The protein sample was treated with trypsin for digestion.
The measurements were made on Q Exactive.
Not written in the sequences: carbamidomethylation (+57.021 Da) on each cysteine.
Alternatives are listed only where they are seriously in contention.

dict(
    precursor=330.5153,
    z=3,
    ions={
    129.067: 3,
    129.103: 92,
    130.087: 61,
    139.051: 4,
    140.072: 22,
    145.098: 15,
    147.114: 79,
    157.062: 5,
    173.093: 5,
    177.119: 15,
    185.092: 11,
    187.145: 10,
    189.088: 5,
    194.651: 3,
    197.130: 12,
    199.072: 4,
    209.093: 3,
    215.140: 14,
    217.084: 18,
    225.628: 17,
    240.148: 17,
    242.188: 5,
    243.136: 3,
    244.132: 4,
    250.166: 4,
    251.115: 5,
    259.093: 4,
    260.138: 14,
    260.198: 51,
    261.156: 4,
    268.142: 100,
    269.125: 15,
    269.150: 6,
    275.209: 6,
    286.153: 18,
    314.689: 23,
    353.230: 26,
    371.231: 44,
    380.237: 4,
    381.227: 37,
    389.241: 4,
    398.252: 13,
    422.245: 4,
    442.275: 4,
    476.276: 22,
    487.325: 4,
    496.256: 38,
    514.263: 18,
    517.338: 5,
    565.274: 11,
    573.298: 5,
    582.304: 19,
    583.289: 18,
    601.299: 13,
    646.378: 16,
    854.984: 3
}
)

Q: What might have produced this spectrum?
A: ERLDSELK
Chance of being right: 99%

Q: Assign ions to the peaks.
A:
* 129.10 = y1-H2O+
* 130.09 = y1-NH3+
* 147.11 = y1+
* 189.09 = int SE-CO
* 199.07 = int SE-H2O
* 215.14 = int EL-CO
* 217.08 = int SE
* 242.19 = y2-H2O+
* 243.14 = int EL
* 260.20 = y2+
* 268.14 = b2-H2O+
* 269.13 = b2-NH3+
* 286.15 = b2+
* 371.23 = y3-H2O+
* 381.23 = b3-H2O+
* 389.24 = y3+
* 476.28 = y4+
* 496.26 = b4-H2O+
* 514.26 = b4+
* 573.30 = y5-H2O+
* 583.29 = b5-H2O+
* 601.30 = b5+

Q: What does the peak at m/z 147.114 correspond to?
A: You are looking at y1+ at m/z 147.114, which corresponds to the last residue (K), charge 1+.

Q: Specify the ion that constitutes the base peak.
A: mz=268.142; ion=b2-H2O+; description=the first 2 residues (ER), charge 1+ after loss of water